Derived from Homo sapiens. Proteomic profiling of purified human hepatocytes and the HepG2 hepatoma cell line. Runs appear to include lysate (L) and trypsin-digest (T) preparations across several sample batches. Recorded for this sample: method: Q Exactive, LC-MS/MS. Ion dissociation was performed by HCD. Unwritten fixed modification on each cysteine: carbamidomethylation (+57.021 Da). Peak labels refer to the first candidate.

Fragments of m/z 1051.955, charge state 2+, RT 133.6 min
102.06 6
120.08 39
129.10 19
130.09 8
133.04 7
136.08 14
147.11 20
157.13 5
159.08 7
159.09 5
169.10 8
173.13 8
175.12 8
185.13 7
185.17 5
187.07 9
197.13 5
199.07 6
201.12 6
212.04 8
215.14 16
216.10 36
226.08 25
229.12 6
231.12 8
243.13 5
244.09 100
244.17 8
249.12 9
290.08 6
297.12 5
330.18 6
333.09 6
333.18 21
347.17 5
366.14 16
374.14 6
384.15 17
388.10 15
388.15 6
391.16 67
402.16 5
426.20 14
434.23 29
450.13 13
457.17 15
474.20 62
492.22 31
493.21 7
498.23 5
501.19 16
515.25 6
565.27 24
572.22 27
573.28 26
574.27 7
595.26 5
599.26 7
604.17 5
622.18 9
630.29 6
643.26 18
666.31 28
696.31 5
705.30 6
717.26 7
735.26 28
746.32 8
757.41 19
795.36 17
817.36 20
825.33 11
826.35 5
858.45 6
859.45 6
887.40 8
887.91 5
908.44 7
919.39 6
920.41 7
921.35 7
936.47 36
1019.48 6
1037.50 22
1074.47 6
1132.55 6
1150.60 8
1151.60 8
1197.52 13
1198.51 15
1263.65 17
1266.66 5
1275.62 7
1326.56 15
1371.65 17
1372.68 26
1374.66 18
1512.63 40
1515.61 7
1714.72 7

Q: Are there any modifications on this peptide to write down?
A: No, none to report.

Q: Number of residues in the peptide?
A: It has 18 residues.

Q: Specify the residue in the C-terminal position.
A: K (lysine).

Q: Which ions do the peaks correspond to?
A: y(1) +K = 147.11, y(3) +GE = 333.18, y(4) +T = 434.23, y(5) +M = 565.27, y(6) +T = 666.31, y(7) +E = 795.36, y(8) +L = 908.44, y(10) +CE = 1197.52, y(10) 2+ = 599.26, y(11) +E = 1326.56, y(13) +GE = 1512.63, b(2) +NE = 244.09, b(3) +F = 391.16, b(4) +T = 492.22, y(1)-H2O = 129.10, y(1)-NH3 = 130.09, y(9)-H2O = 1019.48, b(2)-H2O = 226.08, b(3)-NH3 = 374.14, b(4)-H2O = 474.20, b(6)-H2O = 630.29, a(2) = 216.10, int(TG) = 159.08, int(TV-CO) = 173.13, int(GE) = 187.07, int(TV) = 201.12, int(EL-CO) = 215.14, int(FT-H2O) = 231.12, int(EL) = 243.13, int(FT) = 249.12, int(EC) = 290.08, immonium E = 102.06, immonium F = 120.08, immonium C(cam) = 133.04

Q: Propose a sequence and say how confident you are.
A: NEFTVGEECELETMTGEK (very strong)